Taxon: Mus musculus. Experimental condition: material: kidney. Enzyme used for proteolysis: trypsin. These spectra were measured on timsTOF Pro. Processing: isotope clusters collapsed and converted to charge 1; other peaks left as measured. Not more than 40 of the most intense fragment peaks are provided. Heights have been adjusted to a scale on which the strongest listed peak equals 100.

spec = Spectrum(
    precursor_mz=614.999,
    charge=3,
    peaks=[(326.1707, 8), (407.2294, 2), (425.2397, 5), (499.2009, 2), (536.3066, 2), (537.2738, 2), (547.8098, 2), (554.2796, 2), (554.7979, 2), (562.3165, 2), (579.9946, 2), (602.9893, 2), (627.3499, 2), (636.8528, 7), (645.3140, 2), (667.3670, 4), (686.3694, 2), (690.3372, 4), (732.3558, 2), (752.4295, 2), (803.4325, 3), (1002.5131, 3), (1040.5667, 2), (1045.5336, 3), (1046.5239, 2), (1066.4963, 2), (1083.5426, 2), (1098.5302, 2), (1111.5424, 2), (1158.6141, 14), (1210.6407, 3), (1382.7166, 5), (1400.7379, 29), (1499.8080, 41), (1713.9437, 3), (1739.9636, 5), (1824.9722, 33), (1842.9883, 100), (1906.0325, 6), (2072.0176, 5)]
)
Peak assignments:
y5	690.3372
y6 +L	803.4325
y8 +NQ	1045.5336
y9 +L	1158.6141
y11 +EL	1400.7379
y12 +V	1499.8080
y13 +K[hydroxyisobutyryl]	1713.9437
b8	1040.5667
y10-H2O++	627.3499
y11-H2O	1382.7166
b2-H2O	326.1707
b3-H2O	425.2397
b4-H2O	554.2796
b5-H2O	667.3670
precursor	1842.9883
Putative IDs:
1) EK[hydroxyisobutyryl]VELLNQLEEEKR - very likely, 90%
Calculated mass: 1841.9735 Da
Matched intensity: 70%
Backbone bonds with an ion: 7 of 13
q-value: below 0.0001
From protein: CAP-Gly domain-containing linker protein 1 (Clip1, Q922J3)
Location: 422-435
Taxon: Mus musculus
Order not fixed by the main ion series: E4-L5, N7-Q8, E10-R14